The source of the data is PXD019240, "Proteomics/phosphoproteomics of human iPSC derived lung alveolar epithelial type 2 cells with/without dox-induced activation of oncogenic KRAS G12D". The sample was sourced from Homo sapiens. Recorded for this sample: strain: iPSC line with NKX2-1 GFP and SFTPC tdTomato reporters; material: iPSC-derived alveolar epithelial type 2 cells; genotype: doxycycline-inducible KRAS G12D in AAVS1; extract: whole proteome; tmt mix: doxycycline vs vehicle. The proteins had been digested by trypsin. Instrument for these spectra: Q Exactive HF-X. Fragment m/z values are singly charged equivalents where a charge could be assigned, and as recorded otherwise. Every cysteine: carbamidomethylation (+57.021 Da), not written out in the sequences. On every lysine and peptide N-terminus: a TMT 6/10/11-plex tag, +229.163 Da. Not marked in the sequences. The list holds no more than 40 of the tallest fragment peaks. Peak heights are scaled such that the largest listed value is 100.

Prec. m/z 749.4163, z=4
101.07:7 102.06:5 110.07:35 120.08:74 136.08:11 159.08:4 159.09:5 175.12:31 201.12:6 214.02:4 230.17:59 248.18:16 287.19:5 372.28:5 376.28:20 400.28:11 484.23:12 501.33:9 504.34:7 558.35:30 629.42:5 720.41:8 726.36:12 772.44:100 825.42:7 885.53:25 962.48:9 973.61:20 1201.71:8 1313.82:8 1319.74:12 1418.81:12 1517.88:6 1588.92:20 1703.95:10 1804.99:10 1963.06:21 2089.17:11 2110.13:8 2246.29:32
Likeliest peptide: GITGVDLFGTTDAVVKHVLEGHDR (very high, 99%)
Chemical formula: C127[13C]8H218N34[15N]2O40 | Calculated mass: 2993.6340 Da | Explained intensity: 76% | Backbone bonds with an ion: 18 of 23 | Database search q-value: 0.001 | Species: Homo sapiens | Precursor neutral mass: 2993.636 Da
Labelled peaks: y1+ (175.12), y4+ (484.23), y6+ (726.36), y7+ (825.42), y8+ (962.48), y9+ (1319.74), y10+ (1418.81), y11+ (1517.88), y12+ (1588.92), y13+ (1703.95), y14+ (1804.99), y16+ (1963.06), y17+ (2110.13), b1+ (287.19), b2+ (400.28), b3+ (501.33), b4+ (558.35), b6+ (772.44), b7+ (885.53), a2+ (372.28), internal-TG (159.08), imm. E (102.06), imm. H (110.07), imm. F (120.08), tag ion (230.17)